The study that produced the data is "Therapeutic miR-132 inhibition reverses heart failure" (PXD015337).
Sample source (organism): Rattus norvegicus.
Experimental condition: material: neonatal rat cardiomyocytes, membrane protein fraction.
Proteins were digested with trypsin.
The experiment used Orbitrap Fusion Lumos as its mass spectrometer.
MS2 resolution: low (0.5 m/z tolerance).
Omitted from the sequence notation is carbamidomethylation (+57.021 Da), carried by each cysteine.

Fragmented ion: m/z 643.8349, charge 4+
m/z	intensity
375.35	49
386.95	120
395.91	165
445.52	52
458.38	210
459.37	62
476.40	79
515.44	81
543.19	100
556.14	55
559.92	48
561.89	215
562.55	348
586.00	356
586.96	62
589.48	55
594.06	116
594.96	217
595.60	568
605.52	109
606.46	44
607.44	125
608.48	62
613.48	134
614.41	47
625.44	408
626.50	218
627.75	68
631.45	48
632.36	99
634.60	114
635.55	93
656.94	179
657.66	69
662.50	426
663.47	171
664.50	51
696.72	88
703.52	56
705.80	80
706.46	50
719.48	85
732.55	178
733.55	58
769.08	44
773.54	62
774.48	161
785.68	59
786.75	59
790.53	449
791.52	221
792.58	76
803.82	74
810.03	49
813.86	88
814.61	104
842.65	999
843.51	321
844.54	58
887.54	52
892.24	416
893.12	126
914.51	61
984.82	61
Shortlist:
1. VGAVN(deam)ADKHQSLGGQYGVQGFPTIK (prob. 60%)
2. VGAVNADKHQSLGGQ(deam)YGVQGFPTIK (prob. 20%)
Localization is not certain.
Neutral mass: 2571.310 Da
What each peak is under the best match:
375.35	49	?
386.95	120	?
395.91	165	y7++
445.52	52	?
458.38	210	y4
459.37	62	y4 isotope
476.40	79	?
515.44	81	?
543.19	100	b16+++
556.14	55	?
559.92	48	?
561.89	215	?
562.55	348	?
586.00	356	?
586.96	62	?
589.48	55	?
594.06	116	?
594.96	217	?
595.60	568	?
605.52	109	y5
606.46	44	y5 isotope
607.44	125	?
608.48	62	?
613.48	134	?
614.41	47	?
625.44	408	?
626.50	218	?
627.75	68	?
631.45	48	?
632.36	99	?
634.60	114	?
635.55	93	?
656.94	179	b20+++
657.66	69	?
662.50	426	y6
663.47	171	y6 isotope
664.50	51	?
696.72	88	?
703.52	56	?
705.80	80	?
706.46	50	?
719.48	85	?
732.55	178	b15++
733.55	58	?
769.08	44	?
773.54	62	?
774.48	161	?
785.68	59	?
786.75	59	?
790.53	449	y7
791.52	221	y7 isotope
792.58	76	?
803.82	74	?
810.03	49	?
813.86	88	b16++
814.61	104	?
842.65	999	b17++
843.51	321	?
844.54	58	?
887.54	52	?
892.24	416	b18++
893.12	126	?
914.51	61	?
984.82	61	?